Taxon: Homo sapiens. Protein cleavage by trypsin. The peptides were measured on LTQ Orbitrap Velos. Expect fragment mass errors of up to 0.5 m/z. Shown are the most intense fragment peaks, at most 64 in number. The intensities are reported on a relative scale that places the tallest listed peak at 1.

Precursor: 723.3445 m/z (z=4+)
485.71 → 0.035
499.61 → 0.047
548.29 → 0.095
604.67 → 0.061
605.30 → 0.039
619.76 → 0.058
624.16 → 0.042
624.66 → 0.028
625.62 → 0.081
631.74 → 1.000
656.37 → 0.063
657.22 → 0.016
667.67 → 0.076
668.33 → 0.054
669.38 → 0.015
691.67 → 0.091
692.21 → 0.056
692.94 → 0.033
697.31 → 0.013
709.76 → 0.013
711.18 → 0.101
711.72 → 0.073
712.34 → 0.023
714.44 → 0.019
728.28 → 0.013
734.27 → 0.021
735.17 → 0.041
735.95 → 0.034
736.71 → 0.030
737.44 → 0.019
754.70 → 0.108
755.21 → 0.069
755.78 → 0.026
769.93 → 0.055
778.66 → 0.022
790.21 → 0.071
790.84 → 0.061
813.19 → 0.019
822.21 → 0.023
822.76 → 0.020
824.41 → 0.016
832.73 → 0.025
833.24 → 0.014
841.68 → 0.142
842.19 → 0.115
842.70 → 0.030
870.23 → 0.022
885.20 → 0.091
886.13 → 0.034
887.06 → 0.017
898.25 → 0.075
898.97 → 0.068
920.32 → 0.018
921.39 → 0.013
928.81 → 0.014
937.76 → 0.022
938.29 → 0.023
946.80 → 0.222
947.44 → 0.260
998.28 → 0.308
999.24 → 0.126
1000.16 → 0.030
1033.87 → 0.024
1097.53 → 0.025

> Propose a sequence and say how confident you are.
#1 KLFDYCDIPLCASSSFDCGKPQVEPK - secure, 99%

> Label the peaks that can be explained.
711.18 y13++, 754.70 y14++, 841.68 y16++, 898.25 y17++, 947.44 y18++, 631.74 y18+++, 885.20 b7, 998.28 b8, 548.29 b9++, 691.67 b12++, 822.21 b15++, 1097.53 b20++, 886.13 b7 isotope, 999.24 b8 isotope